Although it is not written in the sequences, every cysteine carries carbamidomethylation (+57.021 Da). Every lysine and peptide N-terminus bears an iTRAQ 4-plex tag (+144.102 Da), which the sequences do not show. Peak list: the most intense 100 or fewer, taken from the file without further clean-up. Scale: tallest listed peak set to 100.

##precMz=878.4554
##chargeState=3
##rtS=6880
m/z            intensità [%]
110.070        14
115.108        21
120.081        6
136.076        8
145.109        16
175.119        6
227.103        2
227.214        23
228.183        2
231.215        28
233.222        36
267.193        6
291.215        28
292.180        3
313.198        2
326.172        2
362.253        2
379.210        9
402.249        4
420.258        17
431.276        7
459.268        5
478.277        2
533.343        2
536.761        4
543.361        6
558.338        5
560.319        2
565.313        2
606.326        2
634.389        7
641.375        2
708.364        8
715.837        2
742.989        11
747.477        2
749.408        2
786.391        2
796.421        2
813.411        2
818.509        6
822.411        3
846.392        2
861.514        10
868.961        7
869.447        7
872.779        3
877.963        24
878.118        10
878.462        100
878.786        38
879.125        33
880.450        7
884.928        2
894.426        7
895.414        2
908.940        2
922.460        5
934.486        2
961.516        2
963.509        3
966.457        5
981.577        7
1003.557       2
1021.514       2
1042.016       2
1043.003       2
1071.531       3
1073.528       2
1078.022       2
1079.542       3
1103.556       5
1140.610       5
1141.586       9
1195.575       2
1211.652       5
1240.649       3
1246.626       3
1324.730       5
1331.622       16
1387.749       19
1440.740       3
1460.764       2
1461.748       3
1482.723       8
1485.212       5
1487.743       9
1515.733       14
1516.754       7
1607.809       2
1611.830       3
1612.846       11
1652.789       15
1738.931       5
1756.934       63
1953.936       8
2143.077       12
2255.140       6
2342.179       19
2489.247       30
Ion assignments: none
Plausible peptides: no peptide assigned

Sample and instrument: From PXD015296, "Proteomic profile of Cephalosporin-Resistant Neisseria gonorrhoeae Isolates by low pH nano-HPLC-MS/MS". The sample analysed here came from Neisseria gonorrhoeae. The study compares the whole-cell proteomes of three extended-spectrum cephalosporin-resistant Neisseria gonorrhoeae clinical isolates with the susceptible reference strain ATCC 49226 to explore resistance mechanisms. All four strains were labelled with iTRAQ 4plex, mixed, and fractionated by high-pH reversed-phase chromatography before low-pH nano-LC-MS/MS. The proteins had been digested by trypsin. The experiment used Q Exactive as its mass spectrometer.